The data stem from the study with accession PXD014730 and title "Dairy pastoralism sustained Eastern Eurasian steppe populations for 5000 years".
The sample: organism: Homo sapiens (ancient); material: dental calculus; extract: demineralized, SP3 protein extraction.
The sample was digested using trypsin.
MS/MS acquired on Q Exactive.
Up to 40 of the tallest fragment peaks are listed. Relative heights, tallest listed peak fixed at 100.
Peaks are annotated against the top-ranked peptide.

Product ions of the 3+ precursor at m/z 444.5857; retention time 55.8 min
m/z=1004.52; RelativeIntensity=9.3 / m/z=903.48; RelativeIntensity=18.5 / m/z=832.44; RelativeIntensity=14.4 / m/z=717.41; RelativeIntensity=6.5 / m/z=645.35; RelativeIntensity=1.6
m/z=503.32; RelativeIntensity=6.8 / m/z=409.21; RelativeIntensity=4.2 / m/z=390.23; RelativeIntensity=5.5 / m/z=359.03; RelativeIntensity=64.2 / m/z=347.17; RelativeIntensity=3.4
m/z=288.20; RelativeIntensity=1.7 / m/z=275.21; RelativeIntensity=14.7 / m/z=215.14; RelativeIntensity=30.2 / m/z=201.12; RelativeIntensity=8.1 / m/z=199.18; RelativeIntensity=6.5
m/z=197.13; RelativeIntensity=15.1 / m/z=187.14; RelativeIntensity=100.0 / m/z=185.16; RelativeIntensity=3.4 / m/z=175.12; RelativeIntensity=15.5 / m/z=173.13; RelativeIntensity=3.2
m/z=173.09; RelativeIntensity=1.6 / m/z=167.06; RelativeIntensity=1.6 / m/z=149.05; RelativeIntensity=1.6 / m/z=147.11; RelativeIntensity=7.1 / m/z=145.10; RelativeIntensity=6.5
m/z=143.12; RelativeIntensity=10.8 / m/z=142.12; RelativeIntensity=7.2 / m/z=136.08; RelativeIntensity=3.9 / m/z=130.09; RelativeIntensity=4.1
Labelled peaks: [(147.11, "y1 +K"), (275.21, "y2 +K"), (390.23, "y3 +N(+0.98)"), (503.32, "y4 +L"), (717.41, "y6 +DV"), (832.44, "y7 +D"), (903.48, "y8 +A"), (1004.52, "y9 +T"), (215.14, "b2 +TL"), (130.09, "y1-NH3"), (197.13, "b2-H2O"), (187.14, "a2"), (145.10, "internal TA-CO"), (173.09, "internal TA")]
Hits:
- TLLTADDVLN(+0.98)KK (99%)
Mods: deamidation on N10 | Elemental formula: C58H102N14O21 | Mass error: +0.7 ppm | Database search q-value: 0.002 | Measured neutral mass: 1330.735 Da | Order taken from the database: T1-L2, D7-V8